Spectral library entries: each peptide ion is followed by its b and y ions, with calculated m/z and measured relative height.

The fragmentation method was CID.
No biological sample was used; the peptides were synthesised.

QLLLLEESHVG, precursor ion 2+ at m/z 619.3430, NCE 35
242.150 = 12 b2
312.167 = 9 y3
355.234 = 23 b3
385.688 = 1 y7++
399.199 = 17 y4
442.230 = 6 y8++
468.318 = 16 b4
498.772 = 10 y9++
528.241 = 38 y5
532.293 = 37 b9++
555.314 = 6 y10++
581.402 = 62 b5
657.284 = 94 y6
710.445 = 8 b6
770.368 = 100 y7
839.487 = 6 b7
883.452 = 42 y8
926.519 = 6 b8
996.536 = 38 y9
1063.578 = 6 b9
1109.620 = 1 y10

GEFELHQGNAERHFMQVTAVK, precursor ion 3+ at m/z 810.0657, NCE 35
246.181 = 2 y2
317.218 = 3 y3
334.140 = 5 b3
388.720 = 2 y7++
418.266 = 3 y4
449.706 = 1 b8++
463.182 = 6 b4
517.334 = 3 y5
530.784 = 5 y9++
542.246 = 2 b10++
576.266 = 7 b5
606.768 = 3 b11++
608.835 = 14 y10++
645.393 = 9 y6
673.356 = 6 y11++
684.818 = 12 b12++
708.874 = 8 y12++
713.325 = 14 b6
753.348 = 13 b13++
765.896 = 21 y13++
776.433 = 11 y7
794.407 = 46 y14++
826.882 = 8 b14++
841.384 = 14 b7
858.436 = 53 y15++
892.402 = 8 b15++
898.405 = 1 b8
923.502 = 7 y8
926.965 = 100 y16++
956.431 = 15 b16++
983.507 = 21 y17++
1005.966 = 16 b17++
1012.448 = 4 b9
1048.029 = 25 y18++
1056.489 = 10 b18++
1060.561 = 8 y9
1083.485 = 28 b10
1092.008 = 27 b19++
1121.563 = 10 y19++
1141.542 = 40 b20++
1212.528 = 5 b11
1345.704 = 1 y11
1368.629 = 2 b12

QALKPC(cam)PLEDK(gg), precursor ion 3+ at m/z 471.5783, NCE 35
200.103 = 5 b2
253.116 = 2 y3++
261.156 = 46 y1
313.187 = 5 b3
349.686 = 2 b6++
358.185 = 26 y5++
376.183 = 37 y2
398.213 = 3 b7++
438.200 = 10 y6++
441.282 = 6 b4
454.755 = 13 b8++
486.726 = 100 y7++
505.225 = 21 y3
519.276 = 6 b9++
550.774 = 24 y8++
576.790 = 30 b10++
607.316 = 25 y9++
618.309 = 3 y4
642.834 = 5 y10++
698.365 = 46 b6
715.362 = 11 y5
795.418 = 1 b7

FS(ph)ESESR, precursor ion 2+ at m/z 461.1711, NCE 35
175.119 = 10 y1
262.151 = 100 y2
304.138 = 4 y5++
315.074 = 29 b2
387.637 = 5 y6++
391.194 = 14 y3
444.117 = 9 b3
478.226 = 53 y4
531.149 = 4 b4
607.268 = 56 y5
660.191 = 14 b5
747.223 = 2 b6
774.267 = 19 y6

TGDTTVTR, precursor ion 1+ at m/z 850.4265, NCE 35
375.235 = 2 y3
476.283 = 4 y4
575.267 = 2 b6
577.330 = 100 y5
692.357 = 5 y6

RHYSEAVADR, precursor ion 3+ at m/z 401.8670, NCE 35
147.587 = 1 b2++
175.119 = 11 y1
229.119 = 8 b3++
230.629 = 11 y4++
266.148 = 5 y5++
272.635 = 28 b4++
290.146 = 10 y2
294.167 = 18 b2
330.669 = 2 y6++
337.156 = 49 b5++
361.183 = 79 y3
372.675 = 100 b6++
374.185 = 8 y7++
422.209 = 19 b7++
455.717 = 6 y8++
457.231 = 15 b3
460.251 = 49 y4
515.241 = 7 b9++
531.289 = 36 y5
544.263 = 6 b4
660.331 = 12 y6
673.305 = 11 b5
744.342 = 22 b6
747.363 = 4 y7